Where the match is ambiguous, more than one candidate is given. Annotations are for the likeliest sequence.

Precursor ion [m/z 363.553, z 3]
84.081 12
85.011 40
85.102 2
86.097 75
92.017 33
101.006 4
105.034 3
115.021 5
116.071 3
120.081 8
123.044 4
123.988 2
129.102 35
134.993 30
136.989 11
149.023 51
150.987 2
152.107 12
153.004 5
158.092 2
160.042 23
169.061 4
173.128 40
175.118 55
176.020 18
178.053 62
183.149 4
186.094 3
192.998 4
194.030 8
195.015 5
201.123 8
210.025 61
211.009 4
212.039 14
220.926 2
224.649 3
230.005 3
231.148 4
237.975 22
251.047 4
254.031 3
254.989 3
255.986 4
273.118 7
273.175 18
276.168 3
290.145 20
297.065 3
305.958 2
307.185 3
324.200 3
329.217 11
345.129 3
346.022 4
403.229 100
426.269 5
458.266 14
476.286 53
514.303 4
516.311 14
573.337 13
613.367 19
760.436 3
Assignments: immonium K-NH3 at 84.081; immonium L/I at 86.097; immonium F at 120.081; y1-NH3+ at 158.092; a2+ at 173.128; y1+ at 175.118; b2+ at 201.123; y2-NH3+ at 273.118; int. KF at 276.168; y2+ at 290.145; y5++ at 307.185; b3+ at 329.217; y3+ at 403.229; b4+ at 476.286; y4+ at 516.311; b5+ at 573.337; y5+ at 613.367; y6+ at 760.436
Rank 1: SIKFPILDR (almost certain)
Modifications: none
Theoretical neutral mass: 1087.6390 Da
Protein: NAD(P)H-quinone oxidoreductase subunit K, chloroplastic (ndhK, P56756)
Residues: 3-11
Measured neutral mass: 1087.637 Da
Cleavage: one end was not made by the enzyme
Order not shown by the fragments: S1-I2

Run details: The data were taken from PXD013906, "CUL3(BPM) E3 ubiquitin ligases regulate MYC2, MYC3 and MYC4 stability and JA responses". The biological material was derived from Arabidopsis thaliana. The sample: material: seedlings; genotype: 35S:GFP-BPM6 overexpression; extract: co-immunoprecipitation. The proteins had been digested by trypsin. Acquisition instrument: Q Exactive.